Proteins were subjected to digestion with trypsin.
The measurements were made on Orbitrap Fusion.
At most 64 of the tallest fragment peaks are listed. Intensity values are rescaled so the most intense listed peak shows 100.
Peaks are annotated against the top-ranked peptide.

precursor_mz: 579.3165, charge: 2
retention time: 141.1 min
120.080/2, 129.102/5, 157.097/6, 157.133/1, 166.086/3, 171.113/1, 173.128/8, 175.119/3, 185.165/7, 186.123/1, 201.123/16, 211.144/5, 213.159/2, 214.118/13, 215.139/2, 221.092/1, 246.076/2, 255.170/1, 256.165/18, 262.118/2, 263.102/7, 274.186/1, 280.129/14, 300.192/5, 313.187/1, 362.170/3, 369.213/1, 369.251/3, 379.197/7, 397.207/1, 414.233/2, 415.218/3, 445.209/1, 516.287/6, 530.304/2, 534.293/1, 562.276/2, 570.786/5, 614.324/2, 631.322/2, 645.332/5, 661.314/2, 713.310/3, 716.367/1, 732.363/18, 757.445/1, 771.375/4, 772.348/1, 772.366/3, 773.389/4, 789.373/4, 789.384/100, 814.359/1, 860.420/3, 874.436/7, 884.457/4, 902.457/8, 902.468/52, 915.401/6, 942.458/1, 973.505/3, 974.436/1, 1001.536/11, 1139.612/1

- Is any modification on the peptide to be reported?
  No, nothing to report.

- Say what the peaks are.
  175.119 -> y1 +R, 274.186 -> y2 +V, 516.287 -> y4 +NQ, 645.332 -> y5 +E, 732.363 -> y6 +S, 789.384 -> y7 +G, 902.468 -> y8 +I, 1001.536 -> y9 +V, 157.097 -> b2 +GV, 256.165 -> b3 +V, 369.251 -> b4 +I, 771.375 -> y7-H2O, 129.102 -> a2, 171.113 -> internal IG, 185.165 -> internal VI-CO, 213.159 -> internal VI

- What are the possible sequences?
  GVVIGSENQVR
Probability correct: 0.99
Close rivals: n/a